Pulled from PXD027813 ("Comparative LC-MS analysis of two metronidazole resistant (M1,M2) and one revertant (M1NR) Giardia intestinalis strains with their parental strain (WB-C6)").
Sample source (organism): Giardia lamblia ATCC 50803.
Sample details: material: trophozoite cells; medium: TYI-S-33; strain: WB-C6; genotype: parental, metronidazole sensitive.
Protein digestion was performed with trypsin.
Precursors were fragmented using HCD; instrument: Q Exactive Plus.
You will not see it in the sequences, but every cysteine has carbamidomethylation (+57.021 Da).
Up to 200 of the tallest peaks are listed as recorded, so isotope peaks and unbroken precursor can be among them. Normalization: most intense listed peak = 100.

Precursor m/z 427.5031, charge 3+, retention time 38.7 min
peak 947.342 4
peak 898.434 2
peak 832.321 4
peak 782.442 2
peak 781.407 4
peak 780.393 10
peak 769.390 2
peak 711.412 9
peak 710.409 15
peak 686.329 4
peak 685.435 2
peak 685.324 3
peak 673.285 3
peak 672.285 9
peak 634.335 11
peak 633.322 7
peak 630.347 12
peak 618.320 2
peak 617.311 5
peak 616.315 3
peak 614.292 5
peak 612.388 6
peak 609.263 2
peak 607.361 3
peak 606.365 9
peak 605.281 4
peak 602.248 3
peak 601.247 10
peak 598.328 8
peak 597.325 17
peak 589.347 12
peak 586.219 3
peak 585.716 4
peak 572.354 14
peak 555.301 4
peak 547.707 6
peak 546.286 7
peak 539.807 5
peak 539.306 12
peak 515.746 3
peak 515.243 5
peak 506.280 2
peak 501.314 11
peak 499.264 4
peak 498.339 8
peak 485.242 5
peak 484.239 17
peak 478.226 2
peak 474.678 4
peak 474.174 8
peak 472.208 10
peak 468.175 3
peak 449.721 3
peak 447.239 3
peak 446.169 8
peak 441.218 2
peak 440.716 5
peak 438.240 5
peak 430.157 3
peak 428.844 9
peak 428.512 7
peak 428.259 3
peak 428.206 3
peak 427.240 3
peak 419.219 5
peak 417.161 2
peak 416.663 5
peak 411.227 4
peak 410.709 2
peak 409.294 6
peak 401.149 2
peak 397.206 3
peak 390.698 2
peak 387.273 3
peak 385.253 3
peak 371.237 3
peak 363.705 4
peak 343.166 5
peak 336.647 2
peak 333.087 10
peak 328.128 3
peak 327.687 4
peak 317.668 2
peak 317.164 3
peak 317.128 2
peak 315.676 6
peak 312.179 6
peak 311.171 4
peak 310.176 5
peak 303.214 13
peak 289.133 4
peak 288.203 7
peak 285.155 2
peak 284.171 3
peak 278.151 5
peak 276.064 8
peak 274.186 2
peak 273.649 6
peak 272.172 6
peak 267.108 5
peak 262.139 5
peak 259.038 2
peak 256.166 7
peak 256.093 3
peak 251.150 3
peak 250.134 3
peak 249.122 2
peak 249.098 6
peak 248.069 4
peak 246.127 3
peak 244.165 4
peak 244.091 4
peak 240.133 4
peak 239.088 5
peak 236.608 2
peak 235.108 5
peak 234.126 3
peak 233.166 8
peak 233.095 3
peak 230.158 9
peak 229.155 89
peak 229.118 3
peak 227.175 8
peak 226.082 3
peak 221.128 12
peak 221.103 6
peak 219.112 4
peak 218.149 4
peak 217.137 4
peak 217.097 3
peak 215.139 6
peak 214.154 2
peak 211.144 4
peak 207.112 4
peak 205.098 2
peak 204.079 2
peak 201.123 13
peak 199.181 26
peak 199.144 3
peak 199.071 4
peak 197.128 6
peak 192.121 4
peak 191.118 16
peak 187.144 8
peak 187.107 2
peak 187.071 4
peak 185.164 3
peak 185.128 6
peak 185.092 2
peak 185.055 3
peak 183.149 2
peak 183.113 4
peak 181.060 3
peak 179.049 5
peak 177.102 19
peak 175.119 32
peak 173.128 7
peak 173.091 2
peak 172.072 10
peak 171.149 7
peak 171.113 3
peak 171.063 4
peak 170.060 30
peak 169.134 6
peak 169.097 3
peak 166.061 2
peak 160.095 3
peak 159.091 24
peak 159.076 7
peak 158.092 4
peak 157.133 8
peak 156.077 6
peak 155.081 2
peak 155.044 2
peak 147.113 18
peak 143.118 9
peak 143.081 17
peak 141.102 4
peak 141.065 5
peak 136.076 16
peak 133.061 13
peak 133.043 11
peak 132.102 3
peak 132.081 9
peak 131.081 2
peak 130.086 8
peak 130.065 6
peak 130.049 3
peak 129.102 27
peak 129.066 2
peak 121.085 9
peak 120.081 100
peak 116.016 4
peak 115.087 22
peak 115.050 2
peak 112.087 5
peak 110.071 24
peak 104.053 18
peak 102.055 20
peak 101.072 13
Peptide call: WFDCAECHR
Certainty: secure
PTMs: only the fixed ones | Error: +0.9 ppm | Share of listed intensity explained: 22% | Protein's organism: Giardia intestinalis
Fragment assignments: 102.055 is E immonium | 110.071 is H immonium | 112.087 is R-NH3 immonium | 120.081 is F immonium | 121.085 is F immonium isotope | 133.043 is C(cam) immonium | 158.092 is y1-NH3 | 159.091 is W immonium | 160.095 is W immonium isotope | 175.119 is y1 | 236.608 is y3++ | 312.179 is y2 | 328.128 is y5-NH3++ | 336.647 is y5++ | 416.663 is y6++ | 417.161 is y6++ isotope | 472.208 is y3 | 474.174 is y7++ | 474.678 is y7++ isotope | 547.707 is y8++ | 601.247 is y4 | 602.248 is y4 isotope | 672.285 is y5 | 673.285 is y5 isotope | 832.321 is y6 | 947.342 is y7